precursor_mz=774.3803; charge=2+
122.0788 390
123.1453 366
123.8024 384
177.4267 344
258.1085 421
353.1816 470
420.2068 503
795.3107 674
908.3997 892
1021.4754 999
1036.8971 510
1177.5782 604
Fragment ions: {"258.1085": "b2", "353.1816": "b3-H2O", "420.2068": "y3", "795.3107": "y6", "908.3997": "y7", "1021.4754": "y8", "1177.5782": "y10"}
First choice: EQLGVLLMEDMNR (0.99)
Precursor error: -1.5 ppm
Share of listed intensity explained: 70%
Backbone bonds with an ion: 6 of 12
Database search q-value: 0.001
Organism: Eubacterium maltosivorans
Neutral mass: 1546.746 Da

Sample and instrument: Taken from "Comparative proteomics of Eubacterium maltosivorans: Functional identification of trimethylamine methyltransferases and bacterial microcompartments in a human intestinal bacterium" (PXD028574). The origin of the sample is Eubacterium maltosivorans. Sample conditions: material: cells; medium: basal medium with 2.5 g/L peptone and 2.5 g/L yeast extract; time: late exponential phase. The proteins underwent trypsin digestion. The instrument was Orbitrap Exploris 480, and the fragmentation method was HCD.